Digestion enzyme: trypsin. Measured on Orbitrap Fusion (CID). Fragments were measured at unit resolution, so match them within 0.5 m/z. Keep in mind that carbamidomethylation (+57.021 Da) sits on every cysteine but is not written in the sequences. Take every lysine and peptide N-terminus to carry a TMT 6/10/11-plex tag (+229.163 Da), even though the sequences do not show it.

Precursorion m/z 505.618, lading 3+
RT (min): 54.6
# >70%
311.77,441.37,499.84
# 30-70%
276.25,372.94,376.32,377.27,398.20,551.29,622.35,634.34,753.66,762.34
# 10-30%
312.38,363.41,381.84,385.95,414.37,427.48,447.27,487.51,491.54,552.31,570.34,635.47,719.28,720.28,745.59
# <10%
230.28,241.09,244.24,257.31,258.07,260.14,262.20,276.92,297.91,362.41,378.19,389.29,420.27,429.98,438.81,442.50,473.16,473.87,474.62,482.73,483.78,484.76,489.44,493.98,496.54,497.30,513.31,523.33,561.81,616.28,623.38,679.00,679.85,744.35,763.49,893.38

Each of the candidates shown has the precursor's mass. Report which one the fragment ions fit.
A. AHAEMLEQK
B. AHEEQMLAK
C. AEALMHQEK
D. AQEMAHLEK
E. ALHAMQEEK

Answer: E
Matched ions (b and y): 4 for A, 4 for B, 6 for C, 3 for D and 16 for E.

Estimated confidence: almost certain, 99%
Assigned peaks: b3^2 (276.25), b4^2 (311.77), y1 (376.32), y4^2 (381.84), b2 (414.37), b6^2 (441.37), y5^2 (447.27), y6^2 (482.73), p-H2O^3 (499.84), a3 (523.33), b3 or y7^2 (551.29), b8^2 (570.34), y3-H2O (616.28), b4 (622.35), b4+i (623.38), y3 (634.34), y3+i (635.47), y4 (762.34), y4+i (763.49), y5 (893.38)